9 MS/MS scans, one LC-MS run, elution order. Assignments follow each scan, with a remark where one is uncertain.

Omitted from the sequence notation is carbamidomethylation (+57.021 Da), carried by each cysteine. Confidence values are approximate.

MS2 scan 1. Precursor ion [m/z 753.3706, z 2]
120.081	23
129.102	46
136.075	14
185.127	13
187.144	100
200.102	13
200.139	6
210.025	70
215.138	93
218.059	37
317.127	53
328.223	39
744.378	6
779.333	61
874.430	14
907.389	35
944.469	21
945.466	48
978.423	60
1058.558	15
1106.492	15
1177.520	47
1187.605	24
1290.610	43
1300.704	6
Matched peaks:
m/z 779.33: y7
m/z 907.39: y8
m/z 978.42: y9
m/z 1106.49: y10
m/z 1177.52: y11
m/z 1290.61: y12
m/z 215.14: b2
m/z 328.22: b3
m/z 187.14: a2
m/z 185.13: internal LA
m/z 200.10: internal AQ
Plausible peptides:
1. TILAQAQGASEEMR selected as M+1, probability 90%
Formula: C61H105N19O23S; Explained intensity: 58%; Source protein: Cointegrate resolution protein T Tn4652 (tnpT-II, Q88HW4); Position in protein: 265-278; Protein's organism: Pseudomonas putida

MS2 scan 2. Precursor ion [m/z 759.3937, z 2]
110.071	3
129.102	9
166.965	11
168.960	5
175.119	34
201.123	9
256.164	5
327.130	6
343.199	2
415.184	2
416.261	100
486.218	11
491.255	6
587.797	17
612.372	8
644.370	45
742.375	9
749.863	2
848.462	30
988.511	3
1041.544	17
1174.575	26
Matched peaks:
m/z 175.12: y1
m/z 491.26: y5
m/z 848.46: y8
m/z 1174.58: y11
m/z 587.80: y11^2
m/z 256.16: b3
m/z 343.20: b4
m/z 327.13: internal PND
Plausible peptides:
1. AALSPNDPFIGTASR selected as M+1, probability 90%
Formula: C66H105N19O22; Explained intensity: 35%; Source protein: Uncharacterized protein (PP_5551, A0A140FWA4); Position in protein: 140-154; Protein's organism: Pseudomonas putida

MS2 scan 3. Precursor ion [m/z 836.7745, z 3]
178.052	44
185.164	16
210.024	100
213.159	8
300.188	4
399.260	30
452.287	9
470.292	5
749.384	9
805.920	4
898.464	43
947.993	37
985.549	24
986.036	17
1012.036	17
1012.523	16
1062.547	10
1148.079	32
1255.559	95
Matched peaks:
m/z 749.38: y14^2
m/z 805.92: y15^2
m/z 898.46: y17^2
m/z 947.99: y18^2
m/z 1012.04: y19^2
m/z 1062.55: y20^2
m/z 1148.08: y22^2
m/z 213.16: b2
m/z 185.16: a2
Plausible peptides:
1. VLGNTQVNALAGIRPQGPDCATVR selected as M+1, probability 90%
Formula: C105H179N35O34S; Explained intensity: 34%; Source protein: Hydroxypyruvate isomerase (hyi, Q88F02); Position in protein: 96-119; Protein's organism: Pseudomonas putida

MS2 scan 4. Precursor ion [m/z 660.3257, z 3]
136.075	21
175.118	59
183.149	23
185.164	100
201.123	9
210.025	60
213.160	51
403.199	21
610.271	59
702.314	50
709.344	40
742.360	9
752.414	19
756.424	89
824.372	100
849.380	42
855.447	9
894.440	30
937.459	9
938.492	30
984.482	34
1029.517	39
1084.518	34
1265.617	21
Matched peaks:
m/z 175.12: y1
m/z 610.27: y4
m/z 709.34: y5
m/z 824.37: y6
m/z 937.46: y7
m/z 1084.52: y8
m/z 894.44: b9
m/z 403.20: b8-18^2
Plausible peptides:
1. SHLQAANTAFIDVFCQR selected as M+1, probability 90%
Formula: C86H132N26O26S; Explained intensity: 37%; Source protein: Cobaltochelatase subunit CobN (cobN, Q88H58); Position in protein: 209-225; Protein's organism: Pseudomonas putida

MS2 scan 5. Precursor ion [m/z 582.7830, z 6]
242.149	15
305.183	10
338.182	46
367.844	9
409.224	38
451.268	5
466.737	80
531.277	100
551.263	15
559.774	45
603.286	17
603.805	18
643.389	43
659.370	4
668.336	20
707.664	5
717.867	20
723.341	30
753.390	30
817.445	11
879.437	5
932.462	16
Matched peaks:
m/z 305.18: y3
m/z 531.28: y5
m/z 659.37: y6
m/z 817.45: y8
m/z 409.22: y8^2
m/z 932.46: y9
m/z 466.74: y9^2
m/z 559.77: y10^2
m/z 603.29: y11^2
m/z 338.18: b3
m/z 451.27: b4
m/z 551.26: y10-17^2
Plausible peptides:
1. ISHLGYSFIHGTFKDFDGNFSWDSAKPEASK selected as M+3, probability 85%
Formula: C161H226N40O48; Explained intensity: 66%; Source protein: UPF0312 protein PP_4981 (PP_4981, Q88D47); Position in protein: 41-71; Protein's organism: Pseudomonas putida

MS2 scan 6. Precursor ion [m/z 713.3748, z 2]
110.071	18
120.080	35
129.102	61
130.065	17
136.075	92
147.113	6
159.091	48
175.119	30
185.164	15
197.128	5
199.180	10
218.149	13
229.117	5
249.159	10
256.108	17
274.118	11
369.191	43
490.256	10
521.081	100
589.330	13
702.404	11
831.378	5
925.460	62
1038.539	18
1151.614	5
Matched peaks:
m/z 147.11: y1
m/z 218.15: y2
m/z 925.46: y9
m/z 1038.54: y10
m/z 274.12: b2
m/z 129.10: y1-18
m/z 256.11: b2-18
m/z 369.19: b3-18
m/z 136.08: immonium Y
m/z 159.09: immonium W
Plausible peptides:
1. WSLIGSYALTDAK selected as M+1, probability 90%
Formula: C66H101N15O20; Explained intensity: 56%; Source protein: Metal-pseudopaline receptor CntO (PP_4606, Q88E62); Position in protein: 664-676; Protein's organism: Pseudomonas putida

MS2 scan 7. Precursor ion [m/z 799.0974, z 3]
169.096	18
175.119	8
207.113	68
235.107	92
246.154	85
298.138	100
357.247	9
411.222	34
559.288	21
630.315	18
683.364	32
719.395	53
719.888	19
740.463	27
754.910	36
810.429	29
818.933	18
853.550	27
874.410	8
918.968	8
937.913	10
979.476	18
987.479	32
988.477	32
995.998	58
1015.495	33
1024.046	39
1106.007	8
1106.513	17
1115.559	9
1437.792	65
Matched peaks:
m/z 175.12: y1
m/z 246.15: y2
m/z 559.29: y5
m/z 630.32: y6
m/z 1015.50: y9
m/z 1437.79: y13
m/z 719.40: y13^2
m/z 754.91: y14^2
m/z 818.93: y15^2
m/z 1024.05: y19^2
m/z 235.11: b2
m/z 810.43: y15-17^2
m/z 207.11: a2
m/z 169.10: internal PA
m/z 298.14: internal PAE
m/z 411.22: internal LPAE
Plausible peptides:
1. SFLPAEIQAPIIVTFHAPTDAR selected as M+1, probability 90%
Formula: C111H172N28O31; Explained intensity: 69%; Source protein: 2-aminoethylphosphonate--pyruvate transaminase (phnW, Q88KT0); Position in protein: 287-308; Protein's organism: Pseudomonas putida

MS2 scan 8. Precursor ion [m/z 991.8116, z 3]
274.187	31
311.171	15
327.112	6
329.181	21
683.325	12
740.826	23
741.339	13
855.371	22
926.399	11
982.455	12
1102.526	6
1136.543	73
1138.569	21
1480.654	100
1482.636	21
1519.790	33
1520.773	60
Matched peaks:
m/z 274.19: y2
m/z 855.37: y7
m/z 926.40: y8
m/z 1136.54: y10
m/z 1480.65: y13
m/z 740.83: y13^2
m/z 329.18: b3
m/z 311.17: b3-18
Plausible peptides:
1. VTQM[Oxidation]PGNFNILASTPSCPIAGMYDDVR selected as M+3, probability 50%

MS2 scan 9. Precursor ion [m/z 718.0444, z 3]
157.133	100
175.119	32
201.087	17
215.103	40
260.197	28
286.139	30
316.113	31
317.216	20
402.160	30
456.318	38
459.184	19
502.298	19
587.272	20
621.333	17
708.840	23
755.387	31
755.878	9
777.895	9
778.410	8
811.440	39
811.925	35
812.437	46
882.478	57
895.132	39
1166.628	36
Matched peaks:
m/z 175.12: y1
m/z 811.44: y7
m/z 882.48: y8
m/z 1166.63: y11
m/z 755.39: y14^2
m/z 811.93: y15^2
m/z 215.10: b2
m/z 286.14: b3
m/z 316.11: internal DAE
m/z 812.44: y7 M+1
Plausible peptides:
1. VDAELLDDLGNLAGEHSIIR selected as M+2, probability 90%
Formula: C92H152N26O33; Explained intensity: 49%; Source protein: Chemotaxis protein CheA (PP_4988, Q88D40); Position in protein: 1043-1062; Protein's organism: Pseudomonas putida

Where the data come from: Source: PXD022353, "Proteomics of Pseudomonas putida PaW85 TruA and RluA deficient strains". In terms of species, the sample is from Pseudomonas putida KT2440. Experimental condition: strain: PaW85 (KT2440 isogenic); material: whole cells; genotype: truA deletion; medium: M9 glucose + casamino acids; time: mid-log phase. The peptides come from proteins digested with trypsin. The experiment used LTQ Orbitrap XL as its mass spectrometer.